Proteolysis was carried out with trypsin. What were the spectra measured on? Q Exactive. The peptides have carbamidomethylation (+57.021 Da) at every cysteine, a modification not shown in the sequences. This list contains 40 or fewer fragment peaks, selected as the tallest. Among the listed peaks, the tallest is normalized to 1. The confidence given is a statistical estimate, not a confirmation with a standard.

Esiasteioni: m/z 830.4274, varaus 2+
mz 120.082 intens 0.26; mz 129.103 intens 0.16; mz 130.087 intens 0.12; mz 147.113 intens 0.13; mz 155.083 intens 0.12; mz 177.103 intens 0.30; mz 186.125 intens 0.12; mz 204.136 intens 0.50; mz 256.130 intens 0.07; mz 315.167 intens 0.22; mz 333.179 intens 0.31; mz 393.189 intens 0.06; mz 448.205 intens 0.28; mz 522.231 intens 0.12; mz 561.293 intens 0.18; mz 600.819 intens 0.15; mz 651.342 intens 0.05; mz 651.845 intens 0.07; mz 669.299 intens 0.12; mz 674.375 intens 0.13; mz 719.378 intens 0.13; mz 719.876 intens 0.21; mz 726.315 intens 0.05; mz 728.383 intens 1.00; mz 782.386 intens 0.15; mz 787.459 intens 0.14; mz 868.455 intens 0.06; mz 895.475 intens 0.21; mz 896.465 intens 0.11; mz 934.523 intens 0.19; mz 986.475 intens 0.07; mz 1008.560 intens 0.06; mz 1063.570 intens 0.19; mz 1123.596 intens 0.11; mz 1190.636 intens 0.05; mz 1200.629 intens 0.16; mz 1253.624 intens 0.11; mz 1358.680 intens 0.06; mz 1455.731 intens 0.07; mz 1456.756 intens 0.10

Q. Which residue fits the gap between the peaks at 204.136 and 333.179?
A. The residue mass of glutamate (E) is 129.043, which matches the gap of 129.043.

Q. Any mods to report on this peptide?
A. No modification to report.

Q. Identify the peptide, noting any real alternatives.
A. GFPGTHEFLLLDEGK 0.99

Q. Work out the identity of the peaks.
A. immonium F = 120.082; y1-H2O = 129.103; y1-NH3 = 130.087; y1 = 147.113; int(PG) = 155.083; a2 = 177.103; y2-H2O = 186.125; y2 = 204.136; int(PGT) = 256.130; y3-H2O = 315.167; y3 = 333.179; int(PGTH) = 393.189; y4 = 448.205; int(PGTHE) = 522.231; y5 = 561.293; y10 2+ = 600.819; y11 2+ = 651.342; y11 2+ isotope = 651.845; int(PGTHEF) = 669.299; y6 = 674.375; y13-H2O 2+ = 719.378; y13-H2O 2+ isotope = 719.876; b7 = 726.315; y13 2+ = 728.383; y7 = 787.459; y8 = 934.523; b9 = 986.475; y9 = 1063.570; y10 = 1200.629

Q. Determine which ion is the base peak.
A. m/z 728.383 is y13 2+: the last 13 residues (PGTHEFLLLDEGK), charge 2+.

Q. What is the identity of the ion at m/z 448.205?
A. The ion at m/z 448.205 is y4, corresponding to the last 4 residues (DEGK), charge 1+.

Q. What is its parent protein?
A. Sedoheptulose-1,7-bisphosphatase, chloroplastic (At3g55800, P46283), residues 231 to 245; it is shared, with other genes numbering 1.

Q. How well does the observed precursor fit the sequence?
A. m/z (calc) = 830.4225; error = +5.9 ppm.